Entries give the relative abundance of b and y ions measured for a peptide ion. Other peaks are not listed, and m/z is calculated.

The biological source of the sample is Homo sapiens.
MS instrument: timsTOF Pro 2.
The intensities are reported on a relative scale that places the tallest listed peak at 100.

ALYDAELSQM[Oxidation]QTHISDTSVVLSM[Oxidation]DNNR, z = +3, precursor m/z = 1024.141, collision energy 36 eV
665.27 (59) = y5, 752.30 (31) = y6, 865.38 (39) = y7, 964.45 (40) = y8, 1004.45 (46) = b18++, 1103.52 (44) = b20++, 1104.50 (56) = y19++, 1148.02 (50) = y20++, 1204.56 (100) = y21++, 1269.08 (36) = y22++
1362.12 (38) = y24++, 1391.63 (60) = b25++

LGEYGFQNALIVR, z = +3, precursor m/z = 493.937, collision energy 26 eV
274.19 (17) = y2, 300.16 (9) = b3, 387.27 (32) = y3, 407.25 (21) = y7++, 463.22 (6) = b4, 480.78 (11) = y8++, 500.36 (100) = y4, 520.24 (23) = b5, 571.39 (25) = y5, 590.83 (23) = y10++
667.31 (20) = b6, 685.44 (69) = y6, 795.37 (22) = b7, 813.49 (17) = y7, 909.41 (12) = b8, 960.56 (4) = y8, 980.45 (10) = b9, 1017.58 (9) = y9

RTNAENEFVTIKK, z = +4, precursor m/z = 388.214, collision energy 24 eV
258.16 (44) = b2, 275.21 (61) = y2, 368.24 (37) = y6++, 372.20 (94) = b3, 388.29 (38) = y3, 443.24 (97) = b4, 489.34 (56) = y4, 489.78 (34) = y8++, 572.28 (69) = b5, 588.41 (68) = y5
686.32 (54) = b6, 735.48 (100) = y6, 815.36 (14) = b7, 864.52 (35) = y7, 978.56 (17) = y8

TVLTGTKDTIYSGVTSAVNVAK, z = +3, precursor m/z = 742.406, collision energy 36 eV
218.15 (65) = y2, 317.22 (25) = y3, 431.26 (67) = y4, 530.33 (55) = y5, 598.32 (45) = y12++, 601.37 (9) = y6, 669.35 (48) = b13++, 688.40 (36) = y7, 701.42 (51) = b7, 789.45 (100) = y8
888.51 (9) = y9, 917.49 (60) = b9, 945.54 (25) = y10, 956.50 (50) = y19++, 1013.05 (73) = y20++, 1030.58 (11) = b10, 1032.57 (64) = y11, 1337.69 (11) = b13

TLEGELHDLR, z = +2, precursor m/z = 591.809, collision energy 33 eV
215.14 (7) = b2, 288.20 (50) = y2, 344.18 (22) = b3, 401.20 (13) = b4, 403.23 (10) = y3, 530.25 (19) = b5, 540.29 (42) = y4, 643.33 (10) = b6, 653.37 (31) = y5, 780.39 (23) = b7
782.42 (21) = y6, 839.44 (35) = y7, 895.42 (18) = b8, 968.48 (100) = y8